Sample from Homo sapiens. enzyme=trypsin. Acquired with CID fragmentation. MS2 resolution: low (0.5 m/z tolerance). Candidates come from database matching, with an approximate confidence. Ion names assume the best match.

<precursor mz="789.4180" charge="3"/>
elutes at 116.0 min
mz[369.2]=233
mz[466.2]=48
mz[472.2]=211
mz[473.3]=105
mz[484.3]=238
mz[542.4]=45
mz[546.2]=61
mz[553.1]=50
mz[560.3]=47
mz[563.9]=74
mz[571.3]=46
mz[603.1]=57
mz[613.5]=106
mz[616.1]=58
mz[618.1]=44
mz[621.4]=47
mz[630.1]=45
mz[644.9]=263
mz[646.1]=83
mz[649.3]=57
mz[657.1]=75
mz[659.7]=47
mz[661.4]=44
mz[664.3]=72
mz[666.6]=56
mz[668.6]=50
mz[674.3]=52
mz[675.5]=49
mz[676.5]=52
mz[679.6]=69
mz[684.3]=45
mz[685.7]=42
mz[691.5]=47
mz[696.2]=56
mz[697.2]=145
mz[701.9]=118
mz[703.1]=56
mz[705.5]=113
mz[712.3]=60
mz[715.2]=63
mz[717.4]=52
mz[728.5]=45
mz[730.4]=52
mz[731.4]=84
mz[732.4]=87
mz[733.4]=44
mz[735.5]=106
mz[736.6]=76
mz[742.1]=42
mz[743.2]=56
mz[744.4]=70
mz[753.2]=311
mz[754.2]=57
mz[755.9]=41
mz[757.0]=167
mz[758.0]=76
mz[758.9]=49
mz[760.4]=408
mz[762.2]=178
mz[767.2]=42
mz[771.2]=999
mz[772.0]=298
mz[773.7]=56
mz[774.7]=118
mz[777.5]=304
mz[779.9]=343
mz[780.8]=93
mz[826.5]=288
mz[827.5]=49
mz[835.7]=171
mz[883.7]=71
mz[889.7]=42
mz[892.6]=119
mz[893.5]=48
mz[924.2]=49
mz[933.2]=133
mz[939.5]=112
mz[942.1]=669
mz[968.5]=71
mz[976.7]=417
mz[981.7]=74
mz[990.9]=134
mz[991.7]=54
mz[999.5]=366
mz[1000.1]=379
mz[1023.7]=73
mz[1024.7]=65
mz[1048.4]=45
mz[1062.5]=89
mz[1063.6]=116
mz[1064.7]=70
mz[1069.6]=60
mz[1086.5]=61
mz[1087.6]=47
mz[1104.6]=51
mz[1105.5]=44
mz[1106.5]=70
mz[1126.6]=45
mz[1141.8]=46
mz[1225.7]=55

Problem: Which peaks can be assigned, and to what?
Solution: y3 369.2 | y4 484.3 | y6 697.2 | y8 939.5 | y18+++ 646.1 | b6 674.3 | b11 1126.6 | b12 1225.7 | b12++ 613.5 | b16++ 835.7 | b17++ 892.6 | b18++ 942.1 | b19++ 999.5 | b14-H2O++ 705.5 | b18-H2O++ 933.2 | b15++ or b7 771.2 | y7 or b16-H2O++ 826.5

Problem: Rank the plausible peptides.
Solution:
* DTLTSRPAQGVVTTLENVS(fo)PPR, 90%

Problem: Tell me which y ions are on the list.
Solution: y3, y4, y6, y8 and y18.

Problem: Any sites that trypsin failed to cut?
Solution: No site was missed.

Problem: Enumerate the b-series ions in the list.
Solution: b6, b11, b12, b16, b17, b18 and b19.